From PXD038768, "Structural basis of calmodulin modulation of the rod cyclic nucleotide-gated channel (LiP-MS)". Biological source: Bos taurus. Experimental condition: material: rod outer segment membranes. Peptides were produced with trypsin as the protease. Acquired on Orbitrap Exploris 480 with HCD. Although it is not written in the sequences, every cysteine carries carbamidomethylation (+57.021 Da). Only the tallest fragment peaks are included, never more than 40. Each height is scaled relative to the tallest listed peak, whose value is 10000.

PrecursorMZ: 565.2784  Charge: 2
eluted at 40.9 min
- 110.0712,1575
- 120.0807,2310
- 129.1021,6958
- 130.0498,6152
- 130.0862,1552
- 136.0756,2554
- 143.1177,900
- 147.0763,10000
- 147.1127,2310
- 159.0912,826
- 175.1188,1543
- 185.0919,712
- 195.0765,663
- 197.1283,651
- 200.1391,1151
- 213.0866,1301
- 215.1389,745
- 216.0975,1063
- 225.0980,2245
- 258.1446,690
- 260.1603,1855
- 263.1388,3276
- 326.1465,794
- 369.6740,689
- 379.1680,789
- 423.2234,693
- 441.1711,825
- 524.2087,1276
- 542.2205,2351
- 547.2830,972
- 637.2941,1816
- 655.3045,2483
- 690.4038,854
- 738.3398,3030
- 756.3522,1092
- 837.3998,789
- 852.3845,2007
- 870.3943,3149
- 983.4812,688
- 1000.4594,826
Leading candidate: SHTDTLTNIQ
Certainty: near certain, 99%
Molecular formula: C46H76N14O19
Precursor mass error: +1.0 ppm
Matched intensity: 58%
Bond coverage: 8 of 9
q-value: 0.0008
Observed mass: 1128.542 Da
Specificity: one end was not made by the enzyme
What each peak is: 147.0763 y1, 260.1603 y2, 225.0980 b2, 326.1465 b3, 441.1711 b4, 542.2205 b5, 655.3045 b6, 756.3522 b7, 870.3943 b8, 983.4812 b9, 130.0498 y1-NH3, 524.2087 b5-H2O, 637.2941 b6-H2O, 738.3398 b7-H2O, 369.6740 b7-H2O²⁺, 852.3845 b8-H2O, 197.1283 int(TL-H2O), 215.1389 int(TL), 216.0975 int(TN), 110.0712 imm(H)